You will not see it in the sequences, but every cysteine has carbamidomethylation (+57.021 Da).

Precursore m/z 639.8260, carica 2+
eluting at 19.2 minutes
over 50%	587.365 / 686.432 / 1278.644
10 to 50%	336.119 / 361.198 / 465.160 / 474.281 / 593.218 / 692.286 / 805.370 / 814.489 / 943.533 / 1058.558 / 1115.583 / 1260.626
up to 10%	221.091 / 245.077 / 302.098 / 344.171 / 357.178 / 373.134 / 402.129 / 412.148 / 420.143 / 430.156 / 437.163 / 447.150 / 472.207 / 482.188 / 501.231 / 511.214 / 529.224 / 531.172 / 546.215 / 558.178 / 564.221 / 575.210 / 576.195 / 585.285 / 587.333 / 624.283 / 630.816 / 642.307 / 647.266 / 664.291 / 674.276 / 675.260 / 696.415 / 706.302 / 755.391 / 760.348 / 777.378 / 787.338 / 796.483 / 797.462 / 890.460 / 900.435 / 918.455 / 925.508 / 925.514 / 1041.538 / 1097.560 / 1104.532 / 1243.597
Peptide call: YGDEQVLIWR
Match probability: 99%
PTMs: none | Elemental formula: C59H87N15O17 | Calculated mass: 1277.6404 Da | Precursor mass error: -2.3 ppm | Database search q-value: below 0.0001 | Source protein: 2,3-bisphosphoglycerate-dependent phosphoglycerate mutase (gpmA, B2UQ72) | Species: Akkermansia muciniphila | Neutral mass: 1277.637 Da | Order taken from the database: none
Identified fragments: 221.091: b2 | 245.077: internal-DE | 302.098: internal-GDE | 336.119: b3 | 344.171: y2-NH3 | 357.178: internal-EQV | 361.198: y2 | 373.134: internal-DEQ | 430.156: internal-GDEQ | 437.163: a4 | 447.150: b4-H2O | 465.160: b4 | 474.281: y3 | 575.210: b5-H2O | 576.195: b5-NH3 | 587.365: y4 | 593.218: b5 | 630.816: prec-H2O++ | 664.291: a6 | 674.276: b6-H2O | 675.260: b6-NH3 | 686.432: y5 | 692.286: b6 | 777.378: a7 | 797.462: y6-NH3 | 805.370: b7 | 814.489: y6 | 890.460: a8 | 900.435: b8-H2O | 918.455: b8 | 925.514: y7-H2O | 943.533: y7 | 1041.538: y8-NH3 | 1058.558: y8 | 1104.532: b9 | 1115.583: y9 | 1278.644: prec

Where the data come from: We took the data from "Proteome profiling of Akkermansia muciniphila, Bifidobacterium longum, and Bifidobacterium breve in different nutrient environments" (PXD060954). Sampled organism(s): Akkermansia muciniphila ATCC BAA-835. The sample: strain: ATCC BAA-835; treatment: monoculture; medium: BHI base medium; material: cell pellet; time: 24 h. Digestion protease: trypsin. Acquired on timsTOF Pro.